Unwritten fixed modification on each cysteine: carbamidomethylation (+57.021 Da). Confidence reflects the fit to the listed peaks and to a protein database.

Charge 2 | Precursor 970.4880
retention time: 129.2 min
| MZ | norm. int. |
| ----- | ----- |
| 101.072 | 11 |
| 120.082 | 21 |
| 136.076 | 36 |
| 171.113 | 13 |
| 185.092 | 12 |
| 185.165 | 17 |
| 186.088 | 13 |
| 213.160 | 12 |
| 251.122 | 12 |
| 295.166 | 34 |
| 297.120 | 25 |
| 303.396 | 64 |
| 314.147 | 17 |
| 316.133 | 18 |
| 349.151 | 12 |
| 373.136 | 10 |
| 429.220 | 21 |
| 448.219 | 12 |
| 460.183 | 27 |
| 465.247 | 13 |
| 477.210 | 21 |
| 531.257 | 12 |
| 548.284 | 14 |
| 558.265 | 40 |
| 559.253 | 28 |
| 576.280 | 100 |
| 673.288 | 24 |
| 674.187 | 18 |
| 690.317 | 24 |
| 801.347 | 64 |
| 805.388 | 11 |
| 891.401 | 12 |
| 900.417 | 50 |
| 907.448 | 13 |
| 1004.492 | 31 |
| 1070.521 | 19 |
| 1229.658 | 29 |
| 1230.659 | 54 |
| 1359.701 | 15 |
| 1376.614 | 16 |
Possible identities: {"QGQYVPM[Oxidation]AIEDQVAVIY": "very likely, 90%"}
Formula: C87H134N20O28S
Monoisotopic mass: 1938.9397 Da
Bond coverage: 8 of 16
Species: Drosophila melanogaster
Measured neutral mass: 1938.961 Da
Explained peaks:
* 295.166 = y2
* 186.088 = b2
* 314.147 = b3
* 477.210 = b4
* 576.280 = b5
* 891.401 = b8
* 1004.492 = b9
* 1376.614 = b12
* 297.120 = b3-NH3
* 460.183 = b4-NH3
* 558.265 = b5-H2O
* 559.253 = b5-NH3
* 101.072 = a1
* 548.284 = a5
* 171.113 = int. VA
* 185.165 = int. VI-CO
* 213.160 = int. VI
* 316.133 = int. PM[Oxidation]A
* 349.151 = int. GQY
* 373.136 = int. EDQ
* 429.220 = int. PM[Oxidation]AI
* 448.219 = int. GQYV
* 673.288 = int. PM[Oxidation]AIED
* 136.076 = immonium Y

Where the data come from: The sample comes from Drosophila melanogaster. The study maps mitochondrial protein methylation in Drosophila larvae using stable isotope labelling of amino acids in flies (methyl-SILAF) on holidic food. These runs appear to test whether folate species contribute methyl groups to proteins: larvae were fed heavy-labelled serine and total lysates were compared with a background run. Proteolytic enzyme: trypsin. The method of fragmentation was HCD.